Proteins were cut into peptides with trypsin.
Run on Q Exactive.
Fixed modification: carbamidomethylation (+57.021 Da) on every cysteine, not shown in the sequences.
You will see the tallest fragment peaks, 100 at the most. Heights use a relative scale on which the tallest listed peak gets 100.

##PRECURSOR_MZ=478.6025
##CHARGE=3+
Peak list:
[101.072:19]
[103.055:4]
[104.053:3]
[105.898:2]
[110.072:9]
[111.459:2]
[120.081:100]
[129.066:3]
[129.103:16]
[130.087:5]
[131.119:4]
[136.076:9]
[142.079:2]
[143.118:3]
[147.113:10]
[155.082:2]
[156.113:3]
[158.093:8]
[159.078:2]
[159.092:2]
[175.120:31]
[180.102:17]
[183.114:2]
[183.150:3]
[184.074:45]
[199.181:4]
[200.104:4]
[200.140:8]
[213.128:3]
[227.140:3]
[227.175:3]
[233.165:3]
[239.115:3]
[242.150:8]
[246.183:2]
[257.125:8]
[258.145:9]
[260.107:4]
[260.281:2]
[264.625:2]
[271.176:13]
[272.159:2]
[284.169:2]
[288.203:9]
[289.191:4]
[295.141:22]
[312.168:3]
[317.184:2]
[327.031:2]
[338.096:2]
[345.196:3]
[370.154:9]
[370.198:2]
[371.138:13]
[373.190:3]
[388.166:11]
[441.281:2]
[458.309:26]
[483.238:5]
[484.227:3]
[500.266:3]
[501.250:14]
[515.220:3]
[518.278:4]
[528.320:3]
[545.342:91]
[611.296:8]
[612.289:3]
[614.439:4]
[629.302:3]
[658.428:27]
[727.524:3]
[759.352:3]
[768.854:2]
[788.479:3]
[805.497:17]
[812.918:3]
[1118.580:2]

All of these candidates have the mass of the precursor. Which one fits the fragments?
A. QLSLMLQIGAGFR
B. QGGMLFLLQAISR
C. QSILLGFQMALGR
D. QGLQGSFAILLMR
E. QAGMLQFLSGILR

Option E: QAGMLQFLSGILR. Matched b and y ion counts: 2 for A, 1 for B, 1 for C, 1 for D and 11 for E.

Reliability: 99%
Peaks accounted for: {"a1": 101.072, "imm(M)": 104.053, "imm(F)": 120.081, "int AG": 129.066, "y1-NH3": 158.093, "y1": 175.120, "int IL-CO": 199.181, "b2": 200.104, "int IL": 227.175, "b3-H2O": 239.115, "int LQ": 242.150, "b3": 257.125, "int LSG": 258.145, "int AGM": 260.107, "y2-NH3": 271.176, "y2": 288.203, "b4-H2O": 370.154, "b4-NH3": 371.138, "int MLQ": 373.190, "b4": 388.166, "y4-NH3": 441.281, "y4": 458.309, "b5-H2O": 483.238, "b5-NH3": 484.227, "b5": 501.250, "y5-NH3": 528.320, "y5": 545.342, "b6-H2O": 611.296, "b6-NH3": 612.289, "b6": 629.302, "y6": 658.428, "b7-NH3": 759.352, "y7-NH3": 788.479, "y7": 805.497}